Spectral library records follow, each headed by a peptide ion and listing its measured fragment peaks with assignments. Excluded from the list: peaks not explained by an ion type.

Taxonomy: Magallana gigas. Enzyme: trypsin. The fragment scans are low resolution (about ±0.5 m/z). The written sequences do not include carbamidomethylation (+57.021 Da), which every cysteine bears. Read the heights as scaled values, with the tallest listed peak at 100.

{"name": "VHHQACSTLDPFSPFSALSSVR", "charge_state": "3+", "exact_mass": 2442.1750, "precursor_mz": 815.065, "ms2": [[648.03,100,"y12^2+"],[963.57,95,"y9"],[740.98,92,"b13^2+"],[1149.46,66,"b10"],[575.29,51,"b10^2+"],[789.14,45,"b14^2+"],[1150.47,39,"b10 13C"],[964.49,39,"y9 13C"],[780.46,39,"b14-H2O^2+"],[1050.46,34,"y10"],[998.67,27,"b18^2+"],[971.52,27,"y18^2+"],[697.33,26,"b12^2+"],[1294.73,21,"y12"],[1034.26,19,"b9"],[719.44,18,"y7"],[638.96,18,"y12-H2O^2+"],[561.43,17,"y5"],[361.32,16,"y3"],[1295.67,15,"y12 13C"],[1051.59,15,"y10 13C"],[1035.15,14,"b9 13C"],[906.24,14,"b16^2+"]]}
Chance of being right: 99%